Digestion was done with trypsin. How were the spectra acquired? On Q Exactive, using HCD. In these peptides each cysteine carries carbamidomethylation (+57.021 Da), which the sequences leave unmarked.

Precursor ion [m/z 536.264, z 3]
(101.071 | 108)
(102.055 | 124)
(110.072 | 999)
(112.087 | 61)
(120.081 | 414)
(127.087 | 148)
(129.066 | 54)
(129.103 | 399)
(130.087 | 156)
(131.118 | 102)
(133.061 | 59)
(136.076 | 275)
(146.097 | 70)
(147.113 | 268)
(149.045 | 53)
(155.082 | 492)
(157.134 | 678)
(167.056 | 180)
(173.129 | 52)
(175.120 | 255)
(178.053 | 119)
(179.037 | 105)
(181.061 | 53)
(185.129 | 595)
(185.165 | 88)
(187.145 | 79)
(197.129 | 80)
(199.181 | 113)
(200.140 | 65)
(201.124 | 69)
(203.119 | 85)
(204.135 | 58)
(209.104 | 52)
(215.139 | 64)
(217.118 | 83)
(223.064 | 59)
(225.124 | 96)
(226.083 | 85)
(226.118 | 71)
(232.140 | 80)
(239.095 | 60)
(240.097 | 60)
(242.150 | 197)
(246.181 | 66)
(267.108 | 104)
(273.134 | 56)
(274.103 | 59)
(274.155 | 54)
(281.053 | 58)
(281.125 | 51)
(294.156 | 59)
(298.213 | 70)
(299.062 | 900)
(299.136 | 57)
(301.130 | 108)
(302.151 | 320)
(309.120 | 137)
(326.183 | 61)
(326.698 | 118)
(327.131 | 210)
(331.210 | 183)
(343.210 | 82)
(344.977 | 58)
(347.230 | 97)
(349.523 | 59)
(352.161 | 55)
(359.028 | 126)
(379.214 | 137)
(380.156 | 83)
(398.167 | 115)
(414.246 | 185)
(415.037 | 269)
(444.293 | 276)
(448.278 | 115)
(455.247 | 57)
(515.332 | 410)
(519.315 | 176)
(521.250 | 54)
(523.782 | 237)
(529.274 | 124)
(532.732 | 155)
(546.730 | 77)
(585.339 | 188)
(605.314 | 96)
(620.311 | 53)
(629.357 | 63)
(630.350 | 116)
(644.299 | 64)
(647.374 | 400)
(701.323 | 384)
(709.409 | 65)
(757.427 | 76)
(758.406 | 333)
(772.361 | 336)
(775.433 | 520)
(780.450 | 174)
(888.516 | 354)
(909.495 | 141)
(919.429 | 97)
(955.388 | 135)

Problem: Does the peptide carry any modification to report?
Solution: Yes, this peptide has cyclisation to pyroglutamate on the N-terminus.

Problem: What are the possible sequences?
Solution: {"[Gln->pyro-Glu]-QNTAYHEAGHAIVGR": 0.99}

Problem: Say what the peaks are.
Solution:
ion	m/z
Q immonium	101.071
E immonium	102.055
H immonium	110.072
R-NH3 immonium	112.087
Y immonium	136.076
y1	175.120
b2	226.083
y2	232.140
a3	299.136
b3-H2O	309.120
y6 2+	326.698
b3	327.131
y3	331.210
b4-H2O	380.156
b4	398.167
y4	444.293
y9 2+	455.247
y5	515.332
y10 2+	523.782
b10 2+	546.730
y11 2+	605.314
y7	709.409
y8	780.450
y9	909.495
b9	955.388

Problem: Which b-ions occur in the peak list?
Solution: b2, b3, b4, b9 and b10.